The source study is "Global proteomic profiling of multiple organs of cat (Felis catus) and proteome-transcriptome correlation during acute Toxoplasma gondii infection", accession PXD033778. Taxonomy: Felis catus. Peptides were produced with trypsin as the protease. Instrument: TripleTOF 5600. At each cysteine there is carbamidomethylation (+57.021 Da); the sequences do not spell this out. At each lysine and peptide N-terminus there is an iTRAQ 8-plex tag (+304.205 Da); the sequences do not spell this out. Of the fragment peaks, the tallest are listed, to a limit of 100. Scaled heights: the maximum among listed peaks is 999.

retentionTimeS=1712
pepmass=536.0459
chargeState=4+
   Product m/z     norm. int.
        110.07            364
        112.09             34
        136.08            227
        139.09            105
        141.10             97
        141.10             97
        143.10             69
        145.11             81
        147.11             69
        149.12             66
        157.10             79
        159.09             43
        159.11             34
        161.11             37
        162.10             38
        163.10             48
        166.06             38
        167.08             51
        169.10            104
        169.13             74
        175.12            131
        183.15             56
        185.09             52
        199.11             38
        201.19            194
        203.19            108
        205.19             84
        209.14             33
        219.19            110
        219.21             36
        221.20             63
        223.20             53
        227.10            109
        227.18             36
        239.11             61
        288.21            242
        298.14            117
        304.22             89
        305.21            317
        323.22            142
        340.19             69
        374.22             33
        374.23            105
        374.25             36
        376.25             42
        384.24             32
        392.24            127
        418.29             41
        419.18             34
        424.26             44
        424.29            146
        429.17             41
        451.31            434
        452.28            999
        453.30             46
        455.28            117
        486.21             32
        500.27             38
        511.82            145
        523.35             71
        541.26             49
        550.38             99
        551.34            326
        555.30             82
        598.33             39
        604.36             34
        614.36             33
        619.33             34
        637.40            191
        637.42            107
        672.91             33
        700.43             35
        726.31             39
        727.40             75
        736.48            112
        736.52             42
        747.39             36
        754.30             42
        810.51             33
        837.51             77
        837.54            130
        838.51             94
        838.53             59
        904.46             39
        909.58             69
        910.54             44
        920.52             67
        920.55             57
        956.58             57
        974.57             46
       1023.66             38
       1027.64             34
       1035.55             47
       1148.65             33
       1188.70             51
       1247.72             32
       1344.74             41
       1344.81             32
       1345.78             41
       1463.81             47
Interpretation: FVPAEMGMHTVSVK 0.99
Modifications: only the fixed ones | Molecular formula: C82[13C]14H157N23[15N]2O25S2 | Precursor error: -4.2 ppm | Organism: Felis catus | Precursor neutral mass: 2140.154 Da | Order taken from the database: A4-H9
Peak labels:
- 110.07: immonium H
- 298.14: int. PAE
- 305.21: intact tag
- 424.29: a1
- 451.31: y1
- 452.28: b1
- 523.35: a2
- 550.38: y2
- 551.34: b2
- 637.42: y3
- 736.48: y4
- 747.39: y11 2+
- 837.54: y5
- 956.58: y6-H2O